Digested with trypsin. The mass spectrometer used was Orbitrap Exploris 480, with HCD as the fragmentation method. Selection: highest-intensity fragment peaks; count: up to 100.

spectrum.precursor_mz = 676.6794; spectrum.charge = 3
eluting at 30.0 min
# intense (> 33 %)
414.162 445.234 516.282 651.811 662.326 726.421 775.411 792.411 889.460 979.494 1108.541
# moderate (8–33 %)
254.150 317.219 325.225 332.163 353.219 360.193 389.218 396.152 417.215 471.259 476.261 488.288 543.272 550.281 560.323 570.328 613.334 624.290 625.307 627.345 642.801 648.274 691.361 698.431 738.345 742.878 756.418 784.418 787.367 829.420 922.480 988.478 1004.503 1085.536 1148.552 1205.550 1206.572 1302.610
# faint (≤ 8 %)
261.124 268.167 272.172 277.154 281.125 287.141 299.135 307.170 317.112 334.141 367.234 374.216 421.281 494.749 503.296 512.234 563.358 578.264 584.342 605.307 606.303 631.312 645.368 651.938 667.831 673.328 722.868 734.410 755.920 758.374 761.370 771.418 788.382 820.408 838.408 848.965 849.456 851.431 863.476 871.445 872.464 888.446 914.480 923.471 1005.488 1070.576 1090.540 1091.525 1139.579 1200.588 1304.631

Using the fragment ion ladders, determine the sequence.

For precursor m/z 676.6794 and charge 3+: neutral mass 2027.016 Da.

Here is the y series, read from the C-terminus and starting from water plus a proton (19.018):
y(n) 317.219: +298.201 = residues left unassigned
y(n) 503.296: +186.077 = W
y(n) 560.323: +57.027 = G
y(n) 691.361: +131.038 = M
y(n) 792.411: +101.050 = T
y(n) 889.460: +97.049 = P
y(n) 1004.503: +115.043 = D
y(n) 1091.525: +87.022 = S
y(n) 1148.552: +57.027 = G
y(n) 1302.610: +154.058 = a gap that fits G + P (order open)
Difference between MH+ and the last y ion: 725.41 = residues left unassigned

The b series is read from the N-terminus and starts from a proton (1.007):
b(n) 254.150: +253.143 = a gap that fits P + R (order open)
b(n) 353.219: +99.069 = V
b(n) 516.282: +163.063 = Y
b(n) 613.334: +97.052 = P
b(n) 726.421: +113.087 = L/I
b(n) 1139.579: +413.158 = residues left unassigned

So far the sequence reads [gap 253.143]VYPL[gap 154.058]GSDPTMGW[gap 298.201], with masses in place of the unread parts. Any L could be I.

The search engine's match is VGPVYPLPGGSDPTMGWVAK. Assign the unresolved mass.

VGP accounts for the 253.143 gap (calc. 253.143).
PG accounts for the 154.058 gap (calc. 154.074).
VAK accounts for the 298.201 gap (calc. 298.200).
The peptide's calculated mass is 2027.019 Da.

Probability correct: 0.99
What each peak is: 317.219: y3, 503.296: y4, 560.323: y5, 691.361: y6, 792.411: y7, 889.460: y8, 445.234: y8^2, 1004.503: y9, 1091.525: y10, 1148.552: y11, 1205.550: y12, 1302.610: y13, 651.811: y13^2, 838.408: y16^2, 254.150: b3, 353.219: b4, 516.282: b5, 613.334: b6, 726.421: b7, 1139.579: b12, 871.445: y8-18, 642.801: y13-18^2, 829.420: y16-18^2, 325.225: a4, 488.288: a5, 268.167: internal LPG, 299.135: internal PGGS, 317.112: internal GGSD, 360.193: internal PVY, 414.162: internal PGGSD, 417.215: internal GPVY, 471.259: internal YPLP, 570.328: internal PVYPL
Probable co-eluting peptide: MIEGFLGEGPFR/2 at m/z 676.84, with 476.261: y4, 578.264: b5, 605.307: y5, 662.326: y6, 775.411: y7, 922.480: y8, 1108.541: y10